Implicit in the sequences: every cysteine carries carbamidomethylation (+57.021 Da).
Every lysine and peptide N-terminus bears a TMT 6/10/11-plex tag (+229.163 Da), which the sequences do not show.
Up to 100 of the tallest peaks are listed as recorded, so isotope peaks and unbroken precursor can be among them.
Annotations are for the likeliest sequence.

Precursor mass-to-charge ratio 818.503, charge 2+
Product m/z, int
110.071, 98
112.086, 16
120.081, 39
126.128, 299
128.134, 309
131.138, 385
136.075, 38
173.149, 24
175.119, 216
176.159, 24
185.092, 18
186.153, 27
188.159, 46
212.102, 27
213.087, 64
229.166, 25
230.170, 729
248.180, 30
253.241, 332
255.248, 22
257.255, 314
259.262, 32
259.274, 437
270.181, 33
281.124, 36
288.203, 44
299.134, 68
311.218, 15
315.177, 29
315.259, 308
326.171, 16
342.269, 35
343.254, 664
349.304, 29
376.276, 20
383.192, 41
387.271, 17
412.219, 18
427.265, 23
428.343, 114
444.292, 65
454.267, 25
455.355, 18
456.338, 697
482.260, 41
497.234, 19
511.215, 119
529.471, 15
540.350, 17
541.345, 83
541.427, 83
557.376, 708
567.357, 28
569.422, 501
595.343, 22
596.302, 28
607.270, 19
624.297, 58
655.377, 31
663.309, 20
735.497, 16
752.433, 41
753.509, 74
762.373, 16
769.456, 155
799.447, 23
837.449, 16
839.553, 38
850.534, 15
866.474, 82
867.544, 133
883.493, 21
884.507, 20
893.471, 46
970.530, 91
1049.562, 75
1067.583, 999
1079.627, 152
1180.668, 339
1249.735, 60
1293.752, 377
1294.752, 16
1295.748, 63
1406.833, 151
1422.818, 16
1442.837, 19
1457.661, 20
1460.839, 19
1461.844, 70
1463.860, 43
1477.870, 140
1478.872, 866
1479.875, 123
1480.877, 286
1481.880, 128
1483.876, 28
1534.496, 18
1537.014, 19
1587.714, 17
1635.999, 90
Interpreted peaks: y1 +R (175.119); y2 +L (288.203); y3 +V (387.271); y4 +G (444.292); y5 +I (557.376); y7 +PD (769.456); y8 +N (883.493); y9 +S (970.530); y10 +P (1067.583); y11 +L (1180.668); y12 +L (1293.752); b1 +L (343.254); b2 +L (456.338); b3 +L (569.422); b5 +PS (753.509); b6 +N (867.544); b8 +PD (1079.627); b10 +IG (1249.735); y4-NH3 (427.265); y5-NH3 (540.350); y6-NH3 (655.377); y7-NH3 (752.433); y8-NH3 (866.474); b5-H2O (735.497); a1 (315.259); a2 (428.343); a3 (541.427); a6 (839.553); parent (1635.999); PS internal (185.092); NP internal (212.102); PD internal (213.087); IGV internal (270.181); PSN-H2O internal (281.124); PSN internal (299.134); PDI internal (326.171); PDIG internal (383.192); LPSN internal (412.219); PDIGV internal (482.260); PSNPD internal (511.215); PDIGVL internal (595.343); PSNPDI internal (624.297); immonium R-NH3 (112.086); tag ion (230.170); reporter ion (126.128); reporter ion (128.134); reporter ion (131.138); y12 M+1 (1294.752)
Possible identities: {"LLLPSNPDIGVLR": "99%"}
Modified residues: only the fixed ones
Chemical formula: C72[13C]4H131N18[15N]O20
Monoisotopic mass: 1634.9922 Da
Protein: Cilia- and flagella-associated protein 206 (MGAL_10B006720, A0A8B6GA24)
Location: 429-441
Species: Mytilus galloprovincialis
Precursor neutral mass: 1634.991 Da

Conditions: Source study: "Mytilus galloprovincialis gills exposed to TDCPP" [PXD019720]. The sample was obtained from Mytilus galloprovincialis. The sample: run type: fraction series; material: gills; mixed conditions: control, solvent control (acetone) and TDCPP 10 µg/L at 7 and 28 days; extract: high pH reversed-phase peptide fraction; fraction: fraction 7. The protein sample was treated with trypsin for digestion. Run on LTQ Orbitrap Elite.